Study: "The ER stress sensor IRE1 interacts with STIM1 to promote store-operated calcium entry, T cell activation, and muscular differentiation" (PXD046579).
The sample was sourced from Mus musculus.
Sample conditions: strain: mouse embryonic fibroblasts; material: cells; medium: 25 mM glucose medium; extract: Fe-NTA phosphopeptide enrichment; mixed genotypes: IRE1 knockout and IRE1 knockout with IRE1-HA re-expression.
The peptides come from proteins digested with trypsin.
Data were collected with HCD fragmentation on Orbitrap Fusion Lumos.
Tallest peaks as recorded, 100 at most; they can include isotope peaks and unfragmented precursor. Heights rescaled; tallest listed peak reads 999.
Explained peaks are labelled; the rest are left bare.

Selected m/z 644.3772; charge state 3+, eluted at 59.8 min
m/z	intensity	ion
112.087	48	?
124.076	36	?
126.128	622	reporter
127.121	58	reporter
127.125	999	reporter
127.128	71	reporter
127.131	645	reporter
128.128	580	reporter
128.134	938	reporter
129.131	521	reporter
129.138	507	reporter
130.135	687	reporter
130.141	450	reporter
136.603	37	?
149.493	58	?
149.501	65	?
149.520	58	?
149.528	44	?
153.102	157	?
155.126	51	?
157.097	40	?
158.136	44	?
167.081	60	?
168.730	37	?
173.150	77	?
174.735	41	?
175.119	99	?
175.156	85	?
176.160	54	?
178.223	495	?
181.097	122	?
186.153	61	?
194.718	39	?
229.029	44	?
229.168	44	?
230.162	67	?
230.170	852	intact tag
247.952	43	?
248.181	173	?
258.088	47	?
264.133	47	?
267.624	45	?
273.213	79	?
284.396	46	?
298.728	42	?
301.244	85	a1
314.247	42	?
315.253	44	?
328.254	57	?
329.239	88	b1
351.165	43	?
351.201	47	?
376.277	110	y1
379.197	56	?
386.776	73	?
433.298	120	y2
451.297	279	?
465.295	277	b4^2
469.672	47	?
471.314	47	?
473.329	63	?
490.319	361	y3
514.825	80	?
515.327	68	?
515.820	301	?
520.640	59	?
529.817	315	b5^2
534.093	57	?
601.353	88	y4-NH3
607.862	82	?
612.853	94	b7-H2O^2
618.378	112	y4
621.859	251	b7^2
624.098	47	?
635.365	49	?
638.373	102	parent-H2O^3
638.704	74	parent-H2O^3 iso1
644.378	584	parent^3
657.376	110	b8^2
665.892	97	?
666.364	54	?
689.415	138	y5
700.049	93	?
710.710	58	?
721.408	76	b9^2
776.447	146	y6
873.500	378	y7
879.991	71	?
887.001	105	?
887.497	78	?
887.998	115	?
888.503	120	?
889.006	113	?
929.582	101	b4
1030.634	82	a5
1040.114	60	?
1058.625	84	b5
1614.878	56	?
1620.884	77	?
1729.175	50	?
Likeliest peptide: (+229.16)-VK(+229.16)NEEPSAQGGK(+229.16), very high, 99%
Mods: a TMT 6/10/11-plex tag on the N-terminus, a TMT 6/10/11-plex tag on K2 and a TMT 6/10/11-plex tag on K12
Precursor error: +0.3 ppm
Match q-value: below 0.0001
Protein match: Cytospin-B (Specc1, Q5SXY1)
Residues whose order the peaks leave open: K2-E4